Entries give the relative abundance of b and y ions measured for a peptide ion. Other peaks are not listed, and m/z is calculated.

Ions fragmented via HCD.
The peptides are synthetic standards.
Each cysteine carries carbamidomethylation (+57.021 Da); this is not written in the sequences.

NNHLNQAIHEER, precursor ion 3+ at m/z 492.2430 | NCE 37
175.119 | 26 <y1>
229.093 | 3 <b2>
285.635 | 50 <y4^2>
297.143 | 5 <b5^2>
304.162 | 36 <y2>
342.177 | 6 <y5^2>
361.172 | 5 <b6^2>
366.152 | 13 <b3>
377.696 | 2 <y6^2>
396.691 | 1 <b7^2>
433.204 | 46 <y3>
441.725 | 2 <y7^2>
479.236 | 9 <b4>
498.746 | 8 <y8^2>
555.289 | 5 <y9^2>
570.263 | 100 <y4>
593.279 | 14 <b5>
623.818 | 3 <y10^2>
683.347 | 37 <y5>
721.338 | 10 <b6>
754.384 | 20 <y6>
792.375 | 7 <b7>
882.443 | 6 <y7>
996.486 | 13 <y8>
1109.570 | 5 <y9>

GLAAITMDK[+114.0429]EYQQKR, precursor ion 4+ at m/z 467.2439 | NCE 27
171.113 | 15 <b2>
175.119 | 5 <y1>
242.150 | 4 <b3>
313.187 | 2 <b4>
361.701 | 2 <y5^2>
431.272 | 2 <y3>
480.902 | 5 <y10^3>
518.596 | 11 <y11^3>
542.275 | 3 <y12^3>
547.291 | 10 <y7^2>
559.331 | 5 <y4>
565.954 | 3 <y13^3>
604.805 | 18 <y8^2>
670.325 | 32 <y9^2>
720.849 | 100 <y10^2>
777.391 | 31 <y11^2>
812.909 | 6 <y12^2>
851.437 | 4 <y6>
1208.602 | 1 <y8>

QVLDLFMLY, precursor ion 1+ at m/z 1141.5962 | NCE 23
228.134 | 2 <b2>
295.165 | 2 <y2>
341.218 | 3 <b3>
426.206 | 2 <y3>
456.245 | 11 <b4>
569.329 | 23 <b5>
573.274 | 3 <y4>
686.358 | 3 <y5>
716.398 | 40 <b6>
847.438 | 73 <b7>
914.469 | 6 <y7>
960.522 | 100 <b8>

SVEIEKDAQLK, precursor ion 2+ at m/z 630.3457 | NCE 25
147.113 | 20 <y1>
187.108 | 47 <b2>
260.197 | 15 <y2>
316.150 | 49 <b3>
388.255 | 4 <y3>
429.234 | 12 <b4>
459.293 | 25 <y4>
472.774 | 22 <y8^2>
500.751 | 3 <b9^2>
537.295 | 100 <y9^2>
557.293 | 2 <b10^2>
558.277 | 9 <b5>
574.320 | 19 <y5>
586.830 | 13 <y10^2>
686.372 | 3 <b6>
702.414 | 30 <y6>
801.399 | 19 <b7>
831.457 | 49 <y7>
872.436 | 4 <b8>
944.541 | 31 <y8>
1000.495 | 15 <b9>
1073.584 | 39 <y9>
1113.579 | 13 <b10>

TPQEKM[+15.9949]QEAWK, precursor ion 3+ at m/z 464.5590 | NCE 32
147.113 | 93 <y1>
199.108 | 31 <b2>
327.166 | 7 <b3>
333.192 | 59 <y2>
404.229 | 41 <y3>
430.203 | 7 <b7^2>
456.209 | 10 <b4>
468.734 | 24 <y7^2>
533.272 | 69 <y4>
584.304 | 3 <b5>
597.285 | 38 <y9^2>
645.811 | 100 <y10^2>
661.330 | 28 <y5>
808.366 | 28 <y6>
936.461 | 7 <y7>
1065.503 | 14 <y8>

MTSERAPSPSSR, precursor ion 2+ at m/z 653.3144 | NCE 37
175.119 | 51 <y1>
233.095 | 20 <b2>
262.151 | 4 <y2>
315.664 | 4 <y6^2>
429.233 | 57 <y8^2>
446.236 | 21 <y4>
533.268 | 5 <y5>
537.270 | 11 <y10^2>
605.271 | 31 <b5>
630.321 | 100 <y6>
676.308 | 14 <b6>
701.358 | 70 <y7>
860.393 | 44 <b8>
1044.478 | 6 <b10>
1131.510 | 12 <b11>

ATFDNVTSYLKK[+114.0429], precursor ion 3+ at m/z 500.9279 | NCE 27
173.092 | 70 <b2>
251.671 | 1 <y3^2>
261.156 | 22 <y1>
333.203 | 5 <y4^2>
376.719 | 7 <y5^2>
389.251 | 41 <y2>
427.243 | 10 <y6^2>
435.187 | 7 <b4>
476.777 | 6 <y7^2>
502.335 | 44 <y3>
533.798 | 6 <y8^2>
549.230 | 21 <b5>
591.312 | 12 <y9^2>
648.299 | 20 <b6>
664.846 | 30 <y10^2>
665.398 | 40 <y4>
715.370 | 4 <y11^2>
749.346 | 1 <b7>
752.430 | 93 <y5>
853.478 | 100 <y6>
952.546 | 14 <y7>
1066.589 | 7 <y8>
1181.616 | 5 <y9>

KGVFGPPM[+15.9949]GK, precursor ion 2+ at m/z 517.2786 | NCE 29
147.113 | 22 <y1>
186.124 | 28 <b2>
204.134 | 34 <y2>
285.192 | 41 <b3>
293.671 | 7 <b6^2>
342.197 | 11 <b7^2>
351.170 | 4 <y3>
415.715 | 2 <b8^2>
432.261 | 44 <b4>
448.222 | 18 <y4>
489.282 | 29 <b5>
545.275 | 56 <y5>
586.335 | 7 <b6>
602.297 | 93 <y6>
749.365 | 89 <y7>
830.423 | 18 <b8>
848.433 | 21 <y8>
887.444 | 12 <b9>
905.455 | 100 <y9>

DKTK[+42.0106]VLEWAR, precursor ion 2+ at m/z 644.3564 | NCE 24
175.119 | 11 <y1>
244.129 | 42 <b2>
246.156 | 12 <y2>
345.177 | 13 <b3>
432.235 | 29 <y3>
472.272 | 1 <y7^2>
515.282 | 23 <b4>
522.795 | 19 <y8^2>
561.278 | 36 <y4>
586.843 | 66 <y9^2>
614.351 | 31 <b5>
674.362 | 69 <y5>
727.435 | 17 <b6>
773.430 | 59 <y6>
856.477 | 16 <b7>
943.536 | 48 <y7>
1042.557 | 7 <b8>
1044.584 | 100 <y8>
1113.594 | 9 <b9>